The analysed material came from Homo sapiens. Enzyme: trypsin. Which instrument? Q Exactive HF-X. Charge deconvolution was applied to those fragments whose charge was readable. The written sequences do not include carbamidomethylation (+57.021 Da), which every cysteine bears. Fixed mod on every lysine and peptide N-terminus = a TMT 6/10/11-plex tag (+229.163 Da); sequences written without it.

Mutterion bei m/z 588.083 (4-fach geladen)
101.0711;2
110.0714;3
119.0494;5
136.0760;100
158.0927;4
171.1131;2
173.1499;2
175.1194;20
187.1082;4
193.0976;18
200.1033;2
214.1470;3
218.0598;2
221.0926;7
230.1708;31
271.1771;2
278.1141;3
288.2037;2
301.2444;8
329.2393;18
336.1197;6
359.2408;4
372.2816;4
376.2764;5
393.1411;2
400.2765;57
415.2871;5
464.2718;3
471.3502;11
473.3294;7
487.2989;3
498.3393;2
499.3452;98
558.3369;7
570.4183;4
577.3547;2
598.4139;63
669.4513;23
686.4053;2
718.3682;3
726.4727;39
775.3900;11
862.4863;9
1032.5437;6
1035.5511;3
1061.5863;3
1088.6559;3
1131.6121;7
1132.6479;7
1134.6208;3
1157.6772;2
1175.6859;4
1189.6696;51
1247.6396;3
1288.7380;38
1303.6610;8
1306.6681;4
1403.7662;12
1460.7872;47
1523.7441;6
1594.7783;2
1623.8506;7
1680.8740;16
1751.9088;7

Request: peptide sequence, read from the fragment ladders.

Precursor m/z = 588.083, charge = 4+, neutral mass = 2348.303 Da.

The y ladder begins at 19.018 (water plus a proton) and is read from the C-terminus:
y1 175.1194: +156.1016 = R
y2 288.2037: +113.0843 = L/I
y3 359.2408: +71.0371 = A
y4 487.2989: +128.0581 = Q
y5 558.3369: +71.0380 = A
y6 718.3682: +160.0313 = C(+57.02)
y7 775.3900: +57.0218 = G
y8 1132.6479: +357.2579 = K(+229.16)
y9 1189.6696: +57.0217 = G
y10 1288.7380: +99.0684 = V
y11 1403.7662: +115.0282 = D
y12 1460.7872: +57.0210 = G
y13 1623.8506: +163.0634 = Y
y14 1680.8740: +57.0234 = G
y15 1751.9088: +71.0348 = A
MH+ exceeds the last y ion by 597.40, corresponding to an open gap

From a start of one proton (1.007), the b ions read from the N-terminal end:
b1 329.2393: +328.2320 = V with the terminal +229.16
b2 400.2765: +71.0372 = A
b3 499.3452: +99.0687 = V
b4 598.4139: +99.0687 = V
b5 669.4513: +71.0374 = A
b6 726.4727: +57.0214 = G
b ion 1061.5863: +335.1136 = an open gap

The peptide that matches is VAVVAGYGDVGKGCAQALR, with a calculated mass of 2348.304 Da. Note that the steps do not separate L from I.

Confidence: 0.99
Annotation:
175.1194 → y1
288.2037 → y2
359.2408 → y3
487.2989 → y4
558.3369 → y5
718.3682 → y6
775.3900 → y7
1132.6479 → y8
1189.6696 → y9
1288.7380 → y10
1403.7662 → y11
1460.7872 → y12
1623.8506 → y13
1680.8740 → y14
1751.9088 → y15
329.2393 → b1
400.2765 → b2
499.3452 → b3
598.4139 → b4
669.4513 → b5
726.4727 → b6
1061.5863 → b9
158.0927 → y1-17
271.1771 → y2-17
301.2444 → a1
372.2816 → a2
471.3502 → a3
570.4183 → a4
171.1131 → int. AV
193.0976 → int. GY-28
200.1033 → int. AQ
218.0598 → int. GC
221.0926 → int. GY
278.1141 → int. GYG
336.1197 → int. YGD
393.1411 → int. GYGD
415.2871 → int. GK
101.0711 → imm(Q)
136.0760 → imm(Y)
230.1708 → intact tag